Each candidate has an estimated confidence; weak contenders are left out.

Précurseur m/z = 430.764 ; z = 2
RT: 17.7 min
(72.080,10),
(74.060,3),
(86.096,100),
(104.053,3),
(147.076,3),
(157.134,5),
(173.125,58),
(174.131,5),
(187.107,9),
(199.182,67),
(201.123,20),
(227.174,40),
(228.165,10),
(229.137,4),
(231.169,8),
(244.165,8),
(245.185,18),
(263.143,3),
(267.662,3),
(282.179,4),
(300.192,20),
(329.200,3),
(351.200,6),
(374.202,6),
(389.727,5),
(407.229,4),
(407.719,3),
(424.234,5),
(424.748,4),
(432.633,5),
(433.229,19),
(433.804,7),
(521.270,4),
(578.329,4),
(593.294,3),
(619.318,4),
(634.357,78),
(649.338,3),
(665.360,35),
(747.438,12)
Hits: {"IIINYPK": "high, 99%"}
PTMs: none
Intensity explained: 51%
Bond coverage: 5 of 6
Neutral mass: 859.513 Da
Order taken from the database: P6-K7
Interpreted peaks:
| m/z | ion |
|---|---|
| 244.165 | y(2) |
| 407.229 | y(3) |
| 521.270 | y(4) |
| 634.357 | y(5) |
| 747.438 | y(6) |
| 227.174 | b(2) |
| 199.182 | a(2) |
| 86.096 | L/I immonium |

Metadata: The sample under study is from Methylotuvimicrobium alcaliphilum 20Z. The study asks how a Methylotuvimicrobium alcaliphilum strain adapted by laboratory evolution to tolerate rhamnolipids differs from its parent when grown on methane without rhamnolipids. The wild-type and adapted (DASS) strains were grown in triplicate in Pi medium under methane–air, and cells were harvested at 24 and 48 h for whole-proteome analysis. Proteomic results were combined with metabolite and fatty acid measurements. Experimental condition: material: cells; medium: Pi medium with methane. Digestion was done with trypsin. The peptides were measured on 6550 iFunnel Q-TOF LC/MS.